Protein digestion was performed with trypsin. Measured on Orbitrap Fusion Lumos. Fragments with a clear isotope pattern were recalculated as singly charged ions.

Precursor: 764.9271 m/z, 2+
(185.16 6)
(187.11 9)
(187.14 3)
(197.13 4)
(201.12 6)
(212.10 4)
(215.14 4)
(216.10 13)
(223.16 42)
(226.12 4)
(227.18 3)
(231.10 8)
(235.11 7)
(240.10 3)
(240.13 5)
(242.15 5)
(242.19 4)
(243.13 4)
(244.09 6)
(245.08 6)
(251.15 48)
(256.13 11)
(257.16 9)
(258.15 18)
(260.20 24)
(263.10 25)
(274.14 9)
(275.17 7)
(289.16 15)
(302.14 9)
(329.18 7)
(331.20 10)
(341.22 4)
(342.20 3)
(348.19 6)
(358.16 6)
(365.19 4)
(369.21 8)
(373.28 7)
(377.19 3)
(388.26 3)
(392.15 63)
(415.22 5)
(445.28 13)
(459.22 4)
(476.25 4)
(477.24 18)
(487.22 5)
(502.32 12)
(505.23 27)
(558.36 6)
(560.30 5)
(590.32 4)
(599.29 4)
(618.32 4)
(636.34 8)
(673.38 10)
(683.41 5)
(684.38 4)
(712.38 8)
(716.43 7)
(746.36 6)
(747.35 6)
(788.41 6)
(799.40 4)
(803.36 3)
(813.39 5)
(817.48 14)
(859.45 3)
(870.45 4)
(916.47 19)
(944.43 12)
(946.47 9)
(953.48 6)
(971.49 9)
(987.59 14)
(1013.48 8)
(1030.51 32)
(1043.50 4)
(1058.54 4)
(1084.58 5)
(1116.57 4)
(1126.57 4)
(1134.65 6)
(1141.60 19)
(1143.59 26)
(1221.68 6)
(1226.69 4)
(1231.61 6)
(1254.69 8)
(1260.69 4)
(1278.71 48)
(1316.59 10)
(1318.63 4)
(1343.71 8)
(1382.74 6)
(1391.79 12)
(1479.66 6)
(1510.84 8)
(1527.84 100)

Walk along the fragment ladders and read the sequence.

For the precursor at m/z 764.9271 in charge state 2+, the neutral mass is 1527.840 Da.

Here is the y series, read from the C-terminus and starting from water plus a proton (19.018):
y2 275.17: +256.15 = a gap that could be K + Q
y3 388.26: +113.09 = L/I
y4 445.28: +57.02 = G
y5 558.36: +113.08 = L/I
y7 716.43: +158.07 = a gap that could be A + S, or G + T
y8 817.48: +101.05 = T
y10 987.59: +170.11 = a gap that could be A + V, or G + L/I
y11 1134.65: +147.06 = F
y12 1221.68: +87.03 = S
y13 1278.71: +57.03 = G
y14 1391.79: +113.08 = L/I
What remains between the final y ion and the whole peptide (MH+)? 137.06 = H

b ladder, starting at 1.007 for a proton, read from the N-terminus:
b2 251.15: +250.14 = a gap that could be H + L/I
b? 599.29: +348.14 = residues not identified by this step
b? 712.38: +113.09 = L/I
b? 870.45: +158.07 = a gap that could be A + S, or G + T
b? 971.49: +101.04 = T
b? 1084.58: +113.09 = L/I
b? 1141.60: +57.02 = G
b? 1254.69: +113.09 = L/I
b? 1382.74: +128.05 = Q
From the last b ion to the whole peptide (MH+, less water): 128.10 = K

Across the two ladders, b 599.29 to the complement of y 987.59: 57.03 = G
Across the two ladders, b 870.45 to the complement of y 716.43: 57.03 = G

So the match is HLGSFGITGTLGLQK, and its mass works out to 1527.841 Da. Telling L from I takes more than these masses.

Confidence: 0.99
Peak labels:
- 223.16: a2
- 251.15: b2
- 257.16: y2-H2O
- 258.15: y2-NH3
- 275.17: y2
- 329.18: internal GITG
- 377.19: b4-H2O
- 388.26: y3
- 445.28: y4
- 558.36: y5
- 599.29: b6
- 684.38: a7
- 712.38: b7
- 716.43: y7
- 817.48: y8
- 870.45: b9
- 953.48: b10-H2O
- 971.49: b10
- 987.59: y10
- 1084.58: b11
- 1134.65: y11
- 1141.60: b12
- 1221.68: y12
- 1226.69: a13
- 1254.69: b13
- 1260.69: y13-H2O
- 1278.71: y13
- 1382.74: b14
- 1391.79: y14